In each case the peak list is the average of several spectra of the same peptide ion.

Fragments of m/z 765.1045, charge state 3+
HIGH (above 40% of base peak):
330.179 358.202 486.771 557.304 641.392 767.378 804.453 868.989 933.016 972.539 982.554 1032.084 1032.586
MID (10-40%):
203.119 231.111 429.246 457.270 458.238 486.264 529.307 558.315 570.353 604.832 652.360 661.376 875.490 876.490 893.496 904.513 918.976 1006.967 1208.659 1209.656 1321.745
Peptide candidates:
  MVVVGAPSKPLELPAYAIVPGGK	99%
Mods: none; Elemental formula: C107H177N25O28S; Matched intensity: 85%; Bond coverage: 13 of 22; Order not fixed by the main ion series: M1-V2, P7-E12, P20-K23
What each peak is: y10 = 972.539, y19²⁺ = 933.016, y17²⁺ = 868.989, y10²⁺ = 486.771, y21²⁺ isotope = 1032.586, y20²⁺ = 982.554, y8 = 804.453, y4 = 358.202, y7 = 641.392, b6 = 557.304, y21²⁺ = 1032.084, b3 = 330.179, b4 = 429.246, y6 = 570.353, y18²⁺ = 904.513, a2 = 203.119, b12²⁺ = 604.832, b2 = 231.111, b5 = 486.264, b13-H2O²⁺ = 652.360, y9 = 875.490, b13 = 1321.745, b6 isotope = 558.315, y5 = 457.270, b13²⁺ = 661.376, a6 = 529.307, b12 = 1208.659

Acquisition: organism=Zea mays. These are CID spectra.